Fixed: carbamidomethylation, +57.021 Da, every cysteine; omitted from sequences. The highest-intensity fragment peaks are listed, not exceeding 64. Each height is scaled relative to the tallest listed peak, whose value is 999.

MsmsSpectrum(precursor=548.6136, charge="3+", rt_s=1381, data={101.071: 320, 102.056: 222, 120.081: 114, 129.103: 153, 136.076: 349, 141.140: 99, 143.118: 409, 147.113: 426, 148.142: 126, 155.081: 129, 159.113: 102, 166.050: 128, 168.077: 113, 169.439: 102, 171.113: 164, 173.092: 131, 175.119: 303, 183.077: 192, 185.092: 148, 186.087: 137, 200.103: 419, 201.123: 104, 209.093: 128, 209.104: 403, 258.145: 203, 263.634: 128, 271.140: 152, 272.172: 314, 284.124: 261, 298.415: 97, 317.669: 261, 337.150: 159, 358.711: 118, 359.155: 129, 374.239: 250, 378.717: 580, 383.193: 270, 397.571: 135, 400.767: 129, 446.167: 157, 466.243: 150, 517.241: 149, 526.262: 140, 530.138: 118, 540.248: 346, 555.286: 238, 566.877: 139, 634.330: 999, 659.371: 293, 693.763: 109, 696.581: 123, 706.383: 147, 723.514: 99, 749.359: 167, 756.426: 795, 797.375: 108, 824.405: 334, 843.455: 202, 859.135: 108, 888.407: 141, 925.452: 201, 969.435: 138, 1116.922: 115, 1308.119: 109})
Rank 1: AQATATEQSPGEVVQK - 0.90
Modified residues: none | Theoretical neutral mass: 1642.8162 Da | Observed mass: 1642.819 Da | Order not shown by the fragments: A1-Q2, T4-Q8, G11-V13, V14-Q15
Peak assignments: y1 +K = 147.11, y3 +VQ = 374.24, y6 +GEV = 659.37, y7 +P = 756.43, y7(2+) = 378.72, y8 +S = 843.46, b2 +AQ = 200.10, b3 +A = 271.14, b9 = 888.41, y1-H2O = 129.10, y2-NH3 = 258.15, b2-NH3 = 183.08, b6-H2O = 526.26, int PGE = 284.12, int TEQ = 359.16, int PGEV = 383.19, Q immonium = 101.07, E immonium = 102.06

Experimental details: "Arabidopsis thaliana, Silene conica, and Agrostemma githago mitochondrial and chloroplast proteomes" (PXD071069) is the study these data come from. Sample conditions: organism: Arabidopsis thaliana; strain: Col-0; material: purified chloroplasts from rosette leaves; time: about 9 weeks after sowing; medium: potting mix, short day (10 h light); extract: PreOmics iST lysis, S-trap tryptic digest. The protease used was trypsin. Spectra were recorded on Q Exactive HF using HCD fragmentation.